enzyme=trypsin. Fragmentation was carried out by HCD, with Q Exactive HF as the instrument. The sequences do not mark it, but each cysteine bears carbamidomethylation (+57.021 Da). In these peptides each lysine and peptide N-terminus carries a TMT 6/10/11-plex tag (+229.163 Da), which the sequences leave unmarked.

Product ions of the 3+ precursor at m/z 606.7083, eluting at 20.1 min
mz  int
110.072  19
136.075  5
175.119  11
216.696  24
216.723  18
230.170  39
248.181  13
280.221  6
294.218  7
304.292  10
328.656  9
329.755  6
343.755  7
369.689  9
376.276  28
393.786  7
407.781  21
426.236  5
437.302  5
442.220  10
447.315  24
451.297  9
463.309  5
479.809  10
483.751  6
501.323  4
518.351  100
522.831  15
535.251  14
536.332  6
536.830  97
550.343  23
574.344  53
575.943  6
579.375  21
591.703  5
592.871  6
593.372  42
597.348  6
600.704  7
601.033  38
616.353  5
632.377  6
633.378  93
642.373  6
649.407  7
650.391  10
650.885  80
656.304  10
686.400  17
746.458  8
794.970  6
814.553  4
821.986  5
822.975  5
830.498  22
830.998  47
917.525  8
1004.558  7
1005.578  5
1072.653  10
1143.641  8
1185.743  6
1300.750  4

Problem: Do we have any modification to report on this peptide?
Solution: Yes, the peptide carries deamidation on N8.

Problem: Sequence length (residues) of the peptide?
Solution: A total of 11 residues.

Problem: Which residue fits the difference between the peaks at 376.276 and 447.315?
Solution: gap=71.039; residue=alanine (A); residue mass=71.037

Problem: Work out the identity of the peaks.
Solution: y1 at 376.276; y2 at 447.315; y3 at 518.351; y4 at 633.378; y5 at 746.458; y7 at 917.525; y8 at 1004.558; y10 2+ at 616.353; b1 2+ at 294.218; b2 2+ at 343.755; b3 at 814.553; b3 2+ at 407.781; b4 2+ at 451.297; b5 2+ at 479.809; b6 at 1072.653; b6 2+ at 536.830; b7 at 1185.743; b7 2+ at 593.372; b8 at 1300.750; b8 2+ at 650.885; b9 2+ at 686.400; y3-NH3 at 501.323; b8-NH3 2+ at 642.373; precursor-H2O 3+ at 600.704; precursor-NH3 3+ at 601.033; cleaved tag at 230.170

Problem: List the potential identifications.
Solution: KVQSGNIN(deam)AAK [firm]

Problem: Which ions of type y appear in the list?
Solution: y1, y2, y3, y4, y5, y7, y8 and y10.

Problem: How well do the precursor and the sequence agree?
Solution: The m/z should be 606.7066 in theory, so the error is +2.8 ppm.

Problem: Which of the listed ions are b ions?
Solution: b1, b2, b3, b4, b5, b6, b7, b8 and b9.

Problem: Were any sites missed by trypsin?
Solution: 1, namely after K1.